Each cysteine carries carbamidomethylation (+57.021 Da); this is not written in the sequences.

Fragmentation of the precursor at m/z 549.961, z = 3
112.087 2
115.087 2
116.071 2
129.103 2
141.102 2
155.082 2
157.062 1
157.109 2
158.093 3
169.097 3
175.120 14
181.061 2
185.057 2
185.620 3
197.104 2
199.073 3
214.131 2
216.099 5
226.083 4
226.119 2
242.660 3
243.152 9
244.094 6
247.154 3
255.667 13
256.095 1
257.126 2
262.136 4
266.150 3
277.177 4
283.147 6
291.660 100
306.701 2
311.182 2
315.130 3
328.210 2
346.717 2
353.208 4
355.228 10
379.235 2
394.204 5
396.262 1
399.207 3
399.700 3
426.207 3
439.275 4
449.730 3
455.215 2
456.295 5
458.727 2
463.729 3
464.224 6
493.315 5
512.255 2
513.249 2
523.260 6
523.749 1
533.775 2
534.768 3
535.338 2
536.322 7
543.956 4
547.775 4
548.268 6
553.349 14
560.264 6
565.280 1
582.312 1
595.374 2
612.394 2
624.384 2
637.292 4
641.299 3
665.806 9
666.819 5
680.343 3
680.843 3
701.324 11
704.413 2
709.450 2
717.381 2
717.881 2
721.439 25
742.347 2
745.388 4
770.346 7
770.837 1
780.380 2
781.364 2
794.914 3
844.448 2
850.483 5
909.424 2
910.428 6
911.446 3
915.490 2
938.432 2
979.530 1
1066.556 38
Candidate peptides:
1) RGRPN[+0.9840]SEEPAPPALR | 0.98
PTMs: deamidation on N5
Intensity explained: 58%
Protein match: Inhibitory synaptic factor 2A (INSYN2A, Q6ZSG2)
Protein positions: 232-246
Ion assignments:
y1 +R: 175.120
y4 +PAL: 456.295
y5 +P: 553.349
y5++: 277.177
y6 +A: 624.384
y7 +P: 721.439
y8 +E: 850.483
y9 +E: 979.530
y10 +S: 1066.556
y10++: 533.775
y13++ +RPN[+0.9840]: 717.881
b2 +RG: 214.131
b3++ +R: 185.620
b5 +PN[+0.9840]: 582.312
b5++: 291.660
b7++ +SE: 399.700
b8++ +E: 464.224
b10++ +PA: 548.268
b13++ +PPA: 680.843
y1-H2O: 157.109
y1-NH3: 158.093
y4-NH3: 439.275
y5-NH3: 536.322
y7-NH3: 704.413
b2-NH3: 197.104
b3-NH3: 353.208
b5-NH3: 565.280
b5-NH3++: 283.147
b7-H2O: 780.380
b7-NH3: 781.364
b8-H2O: 909.424
b8-H2O++: 455.215
parent-H2O+++: 543.956
internal PA-CO: 141.102
internal PA: 169.097
internal PAP: 266.150
internal GRP: 311.182
internal PPAL: 379.235
R-NH3 immonium: 112.087

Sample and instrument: Organism of origin: Homo sapiens. Tandem mass spectra were obtained by HCD.